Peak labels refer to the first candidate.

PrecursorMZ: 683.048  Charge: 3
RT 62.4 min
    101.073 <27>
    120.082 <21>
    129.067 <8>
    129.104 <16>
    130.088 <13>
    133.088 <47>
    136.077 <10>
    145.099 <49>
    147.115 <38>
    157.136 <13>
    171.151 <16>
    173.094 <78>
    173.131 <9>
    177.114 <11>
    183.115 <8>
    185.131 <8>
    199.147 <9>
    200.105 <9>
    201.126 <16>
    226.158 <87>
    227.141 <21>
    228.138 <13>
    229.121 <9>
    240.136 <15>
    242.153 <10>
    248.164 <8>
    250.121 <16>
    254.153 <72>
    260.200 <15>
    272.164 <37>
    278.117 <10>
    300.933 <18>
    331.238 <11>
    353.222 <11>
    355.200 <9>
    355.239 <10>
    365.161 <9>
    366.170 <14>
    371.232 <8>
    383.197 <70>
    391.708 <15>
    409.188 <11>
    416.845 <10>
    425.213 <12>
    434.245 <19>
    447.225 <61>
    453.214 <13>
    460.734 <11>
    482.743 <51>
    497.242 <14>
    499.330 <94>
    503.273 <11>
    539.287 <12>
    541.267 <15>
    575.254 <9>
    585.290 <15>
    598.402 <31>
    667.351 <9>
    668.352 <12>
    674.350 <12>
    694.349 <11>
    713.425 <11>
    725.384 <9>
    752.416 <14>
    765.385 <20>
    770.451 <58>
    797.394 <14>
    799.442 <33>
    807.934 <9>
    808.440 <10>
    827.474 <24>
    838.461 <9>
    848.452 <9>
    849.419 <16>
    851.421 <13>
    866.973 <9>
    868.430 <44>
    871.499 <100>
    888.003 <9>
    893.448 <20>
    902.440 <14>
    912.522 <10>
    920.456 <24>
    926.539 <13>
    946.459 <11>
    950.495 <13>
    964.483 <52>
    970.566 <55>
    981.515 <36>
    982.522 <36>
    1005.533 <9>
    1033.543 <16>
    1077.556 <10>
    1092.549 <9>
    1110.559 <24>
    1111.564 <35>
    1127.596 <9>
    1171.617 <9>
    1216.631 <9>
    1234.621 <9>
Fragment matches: 147.12 = y1 | 260.20 = y2 | 331.24 = y3 | 499.33 = y5 | 598.40 = y6 | 713.43 = y7 | 770.45 = y8 | 871.50 = y9 | 970.57 = y10 | 173.09 = b2 | 272.16 = b3 | 371.23 = b4 | 694.35 = b7 | 765.39 = b8 | 893.45 = b9 | 964.48 = b10 | 1077.56 = b11 | 129.10 = y1-H2O | 130.09 = y1-NH3 | 254.15 = b3-H2O | 353.22 = b4-H2O | 946.46 = b10-H2O | 145.10 = a2 | 240.14 = int PAA | 242.15 = int GLA | 383.20 = int DVPA | 101.07 = imm(Q)
Candidates, best first:
* TAVVEGLAQAIVTGDVPAAIK + an aluminium ion in place of three protons (+23.958 Da) (site open) (very likely)
Precursor neutral mass: 2046.122 Da

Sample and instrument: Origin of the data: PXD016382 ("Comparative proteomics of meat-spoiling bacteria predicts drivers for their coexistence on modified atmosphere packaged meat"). Sample conditions: material: bacterial cells; medium: meat simulation medium; time: exponential growth phase. Proteolysis: trypsin. Instrument: Q Exactive HF-X; fragmentation: HCD.